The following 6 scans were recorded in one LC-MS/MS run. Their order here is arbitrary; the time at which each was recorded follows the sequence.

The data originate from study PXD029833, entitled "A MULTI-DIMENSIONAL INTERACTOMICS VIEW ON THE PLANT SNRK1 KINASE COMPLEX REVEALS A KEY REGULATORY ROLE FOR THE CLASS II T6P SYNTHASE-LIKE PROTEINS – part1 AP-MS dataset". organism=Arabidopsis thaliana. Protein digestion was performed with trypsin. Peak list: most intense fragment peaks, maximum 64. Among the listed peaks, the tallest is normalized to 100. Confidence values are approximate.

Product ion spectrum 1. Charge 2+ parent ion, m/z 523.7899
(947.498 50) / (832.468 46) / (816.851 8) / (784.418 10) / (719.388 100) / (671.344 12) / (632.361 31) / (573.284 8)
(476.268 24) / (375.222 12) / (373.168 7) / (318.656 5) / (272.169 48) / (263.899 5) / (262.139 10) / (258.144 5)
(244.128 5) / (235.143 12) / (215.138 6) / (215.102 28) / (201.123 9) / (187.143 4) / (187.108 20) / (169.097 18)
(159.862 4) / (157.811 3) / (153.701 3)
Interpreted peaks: 262.139 y2; 375.222 y3; 476.268 y4; 632.361 y6; 719.388 y7; 832.468 y8; 947.498 y9; 215.102 b2; 244.128 y2-H2O; 187.108 a2; 187.143 internal-TL-CO; 201.123 internal-IS; 215.138 internal-TL; 258.144 internal-ISG; 373.168 internal-DISG
Peptide call: VDISGVTLDK
Posterior probability: 99%
Retention time: 39.2 min

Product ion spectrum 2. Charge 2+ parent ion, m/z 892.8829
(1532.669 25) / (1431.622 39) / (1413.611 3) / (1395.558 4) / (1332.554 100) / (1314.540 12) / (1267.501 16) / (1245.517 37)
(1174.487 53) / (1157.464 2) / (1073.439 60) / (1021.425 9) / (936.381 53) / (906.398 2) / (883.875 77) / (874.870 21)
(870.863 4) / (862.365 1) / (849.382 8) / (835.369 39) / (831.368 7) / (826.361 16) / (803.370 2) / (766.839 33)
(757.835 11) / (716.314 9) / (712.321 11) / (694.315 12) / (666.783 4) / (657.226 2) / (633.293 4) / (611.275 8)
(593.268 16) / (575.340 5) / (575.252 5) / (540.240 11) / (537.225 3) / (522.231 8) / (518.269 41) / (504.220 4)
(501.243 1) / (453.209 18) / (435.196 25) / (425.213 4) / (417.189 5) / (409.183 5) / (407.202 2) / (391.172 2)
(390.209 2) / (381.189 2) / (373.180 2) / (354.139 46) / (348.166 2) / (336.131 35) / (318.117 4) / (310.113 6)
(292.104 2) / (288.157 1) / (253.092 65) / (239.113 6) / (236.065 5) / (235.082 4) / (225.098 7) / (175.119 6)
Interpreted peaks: 175.119 y1; 390.209 y3; 518.269 y4; 633.293 y5; 936.381 y8; 1073.439 y9; 537.225 y9^2; 1174.487 y10; 1245.517 y11; 1332.554 y12; 666.783 y12^2; 1431.622 y13; 716.314 y13^2; 1532.669 y14; 766.839 y14^2; 835.369 y15^2; 253.092 b2; 354.139 b3; 453.209 b4; 540.240 b5; 611.275 b6; 712.321 b7; 849.382 b8; 906.398 b9; 1021.425 b10; 1267.501 b12; 1395.558 b13; 373.180 y3-NH3; 501.243 y4-NH3; 1157.464 y10-NH3; 1314.540 y12-H2O; 1413.611 y13-H2O; 757.835 y14-H2O^2; 826.361 y15-H2O^2; 235.082 b2-H2O; 336.131 b3-H2O; 435.196 b4-H2O; 522.231 b5-H2O; 593.268 b6-H2O; 694.315 b7-H2O; 831.368 b8-H2O; 225.098 a2; 425.213 a4; 883.875 p-H2O^2; 239.113 internal-HT; 288.157 internal-TVS; 310.113 internal-HGD
Peptide call: DHTVSATHGDMDQNTR
Posterior probability: 99%
Retention time: 27.7 min

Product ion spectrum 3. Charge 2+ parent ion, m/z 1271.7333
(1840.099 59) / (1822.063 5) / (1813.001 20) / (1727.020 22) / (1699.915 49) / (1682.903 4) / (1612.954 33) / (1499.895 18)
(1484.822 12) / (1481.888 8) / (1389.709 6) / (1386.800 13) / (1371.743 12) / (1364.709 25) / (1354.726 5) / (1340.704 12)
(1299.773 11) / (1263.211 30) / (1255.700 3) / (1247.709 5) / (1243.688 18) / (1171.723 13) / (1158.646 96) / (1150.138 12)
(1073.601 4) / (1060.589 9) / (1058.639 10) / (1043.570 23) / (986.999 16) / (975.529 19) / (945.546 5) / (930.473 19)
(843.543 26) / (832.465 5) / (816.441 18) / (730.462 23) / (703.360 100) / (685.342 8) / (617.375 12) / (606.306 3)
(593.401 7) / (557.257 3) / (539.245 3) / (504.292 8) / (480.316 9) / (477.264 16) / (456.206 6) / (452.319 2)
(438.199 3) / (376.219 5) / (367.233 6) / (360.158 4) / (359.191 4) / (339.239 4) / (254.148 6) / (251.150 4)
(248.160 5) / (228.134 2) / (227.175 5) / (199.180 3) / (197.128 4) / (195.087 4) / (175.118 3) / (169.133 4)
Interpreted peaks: 248.160 y2; 376.219 y3; 477.264 y4; 606.306 y5; 703.360 y6; 816.441 y7; 930.473 y8; 1043.570 y9; 1243.688 y11; 1371.743 y12; 1484.822 y13; 1699.915 y15; 1813.001 y16; 975.529 y17^2; 1060.589 y19^2; 1158.646 y21^2; 227.175 b2; 480.316 b5; 593.401 b6; 730.462 b7; 843.543 b8; 1058.639 b10; 1171.723 b11; 1299.773 b12; 1386.800 b13; 1499.895 b14; 1612.954 b15; 1727.020 b16; 1840.099 b17; 359.191 y3-NH3; 685.342 y6-H2O; 1354.726 y12-NH3; 1682.903 y15-NH3; 1150.138 y21-NH3^2; 1481.888 b14-H2O; 199.180 a2; 452.319 a5; 1263.211 p-NH3^2; 169.133 internal-PV-CO; 197.128 internal-PV; 228.134 internal-LN; 251.150 internal-IH; 254.148 internal-PVG; 367.233 internal-LPVG; 456.206 internal-PETQ; 504.292 internal-PVGIH; 557.257 internal-PETQT; 617.375 internal-PVGIHI
Peptide call: ILPVGIHISQLQSILNLPETQTK
Posterior probability: 99%
Retention time: 44.9 min

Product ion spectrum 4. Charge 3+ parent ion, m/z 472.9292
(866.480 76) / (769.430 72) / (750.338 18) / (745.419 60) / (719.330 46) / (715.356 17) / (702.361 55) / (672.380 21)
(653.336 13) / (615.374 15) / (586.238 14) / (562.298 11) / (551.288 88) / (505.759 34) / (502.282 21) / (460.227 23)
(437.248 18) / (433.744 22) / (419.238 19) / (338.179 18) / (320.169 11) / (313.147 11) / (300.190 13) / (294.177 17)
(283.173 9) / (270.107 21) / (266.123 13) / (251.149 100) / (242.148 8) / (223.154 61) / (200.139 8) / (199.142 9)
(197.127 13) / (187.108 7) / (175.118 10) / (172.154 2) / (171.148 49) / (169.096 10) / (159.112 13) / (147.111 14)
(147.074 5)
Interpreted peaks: 147.111 y1; 294.177 y2; 672.380 y5; 769.430 y6; 866.480 y7; 433.744 y7^2; 251.149 b2; 338.179 b3; 437.248 b4; 551.288 b5; 505.759 b9^2; 562.298 b10^2; 320.169 b3-H2O; 419.238 b4-H2O; 223.154 a2; 159.112 internal-SV-CO; 169.096 internal-SV-H2O; 187.108 internal-SV; 242.148 internal-QI; 266.123 internal-HQ; 300.190 internal-LSV; 460.227 internal-PPHQ
Peptide call: HLSVNPPHQIFK
Posterior probability: 99%
Retention time: 36.2 min

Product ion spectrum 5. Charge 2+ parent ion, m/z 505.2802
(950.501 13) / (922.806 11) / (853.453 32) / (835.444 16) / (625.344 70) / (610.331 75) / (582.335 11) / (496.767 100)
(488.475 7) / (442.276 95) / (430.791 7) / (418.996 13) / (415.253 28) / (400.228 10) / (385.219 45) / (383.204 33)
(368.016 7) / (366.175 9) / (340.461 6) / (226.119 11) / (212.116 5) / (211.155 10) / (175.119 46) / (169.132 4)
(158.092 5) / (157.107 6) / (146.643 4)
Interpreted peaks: 175.119 y1; 400.228 y3; 625.344 y5; 853.453 y7; 385.219 b3; 610.331 b5; 835.444 b7; 157.107 y1-H2O; 158.092 y1-NH3; 383.204 y3-NH3; 582.335 a5; 496.767 p-NH3^2; 226.119 internal-PQ
Peptide call: RVEPQPQR
Posterior probability: 95%
Retention time: 26.4 min

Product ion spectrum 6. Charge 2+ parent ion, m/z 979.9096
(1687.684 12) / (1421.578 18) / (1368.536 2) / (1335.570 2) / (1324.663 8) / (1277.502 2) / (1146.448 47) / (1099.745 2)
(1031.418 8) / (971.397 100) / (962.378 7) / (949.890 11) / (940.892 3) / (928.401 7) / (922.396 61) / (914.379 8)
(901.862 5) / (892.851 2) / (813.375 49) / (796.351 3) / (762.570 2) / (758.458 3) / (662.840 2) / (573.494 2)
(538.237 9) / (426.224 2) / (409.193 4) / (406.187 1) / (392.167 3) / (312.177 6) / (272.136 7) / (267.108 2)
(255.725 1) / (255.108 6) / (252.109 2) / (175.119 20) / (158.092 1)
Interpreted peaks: 175.119 y1; 312.177 y2; 426.224 y3; 813.375 y6; 928.401 y7; 1421.578 y12; 1687.684 y14; 922.396 y15^2; 272.136 b2; 409.193 b3; 538.237 b4; 1031.418 b9; 1146.448 b10; 892.851 b15^2; 158.092 y1-NH3; 796.351 y6-NH3; 255.108 b2-NH3; 392.167 b3-NH3; 971.397 p-NH3^2; 252.109 internal-HN; 267.108 internal-HE
Peptide call: DRHESGGYEDSYHNHR
Posterior probability: 99%
Retention time: 26.9 min